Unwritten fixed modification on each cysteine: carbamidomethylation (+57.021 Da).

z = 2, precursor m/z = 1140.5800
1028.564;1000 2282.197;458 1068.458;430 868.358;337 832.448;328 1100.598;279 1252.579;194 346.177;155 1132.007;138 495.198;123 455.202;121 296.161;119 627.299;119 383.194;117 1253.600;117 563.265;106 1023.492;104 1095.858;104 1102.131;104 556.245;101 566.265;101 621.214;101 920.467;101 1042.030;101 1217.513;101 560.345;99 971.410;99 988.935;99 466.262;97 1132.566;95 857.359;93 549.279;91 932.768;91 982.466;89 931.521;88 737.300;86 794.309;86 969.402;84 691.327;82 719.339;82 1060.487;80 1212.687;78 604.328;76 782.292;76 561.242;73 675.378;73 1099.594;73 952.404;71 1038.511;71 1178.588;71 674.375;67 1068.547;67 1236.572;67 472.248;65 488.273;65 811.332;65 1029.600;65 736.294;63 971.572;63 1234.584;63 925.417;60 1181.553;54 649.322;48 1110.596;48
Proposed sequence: SGISMNYDTVLAPVASGDILEK (90%)
Source protein: Histidine kinase-, DNA gyrase B-, and HSP90-like ATPase (Fjoh_3010, A5FFI5)
Protein's organism: Flavobacterium johnsoniae
Labelled peaks:
674.38,y6
736.29,b7-NH3
832.45,y8
868.36,b8
931.52,y9
969.40,b9
1028.56,y10
1068.46,b10
1068.55,y20++
1099.59,y11
1181.55,b11
1212.69,y12
1234.58,b12-H2O
1252.58,b12

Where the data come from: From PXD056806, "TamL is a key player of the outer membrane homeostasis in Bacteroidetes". In terms of species, the sample is from Flavobacterium johnsoniae. Sample conditions: medium: CYE medium. Proteins were proteolysed with trypsin. Data were collected on timsTOF Pro.